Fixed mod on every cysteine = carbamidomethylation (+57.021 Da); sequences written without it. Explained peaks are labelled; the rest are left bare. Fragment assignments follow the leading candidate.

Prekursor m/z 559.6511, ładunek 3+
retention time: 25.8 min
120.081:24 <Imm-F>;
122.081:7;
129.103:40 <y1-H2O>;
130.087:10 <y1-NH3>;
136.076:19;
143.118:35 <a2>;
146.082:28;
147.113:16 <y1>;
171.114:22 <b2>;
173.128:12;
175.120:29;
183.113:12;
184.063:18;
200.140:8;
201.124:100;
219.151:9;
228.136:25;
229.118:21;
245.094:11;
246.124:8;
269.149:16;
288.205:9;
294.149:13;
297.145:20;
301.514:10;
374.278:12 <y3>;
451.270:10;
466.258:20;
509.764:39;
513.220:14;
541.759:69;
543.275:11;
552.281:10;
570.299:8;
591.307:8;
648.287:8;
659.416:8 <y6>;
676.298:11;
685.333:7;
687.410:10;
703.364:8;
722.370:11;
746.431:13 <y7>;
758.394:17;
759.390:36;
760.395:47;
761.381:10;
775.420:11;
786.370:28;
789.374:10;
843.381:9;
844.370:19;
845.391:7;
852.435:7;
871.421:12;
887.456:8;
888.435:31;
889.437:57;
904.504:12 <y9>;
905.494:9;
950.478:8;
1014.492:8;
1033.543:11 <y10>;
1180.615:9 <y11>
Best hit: AVVQVFEGTSGIDAK(me2)K
P(correct): 40%
Next best: -
Neutral mass: 1675.931 Da

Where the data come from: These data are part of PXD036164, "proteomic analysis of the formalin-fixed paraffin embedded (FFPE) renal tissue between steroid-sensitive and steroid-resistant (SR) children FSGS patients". The biological material was derived from Homo sapiens. Recorded for this sample: material: kidney biopsy, formalin-fixed paraffin-embedded; clinical group: focal segmental glomerulosclerosis (children). Proteins were proteolysed with trypsin. Tandem mass spectra were obtained on Q Exactive HF by means of HCD fragmentation.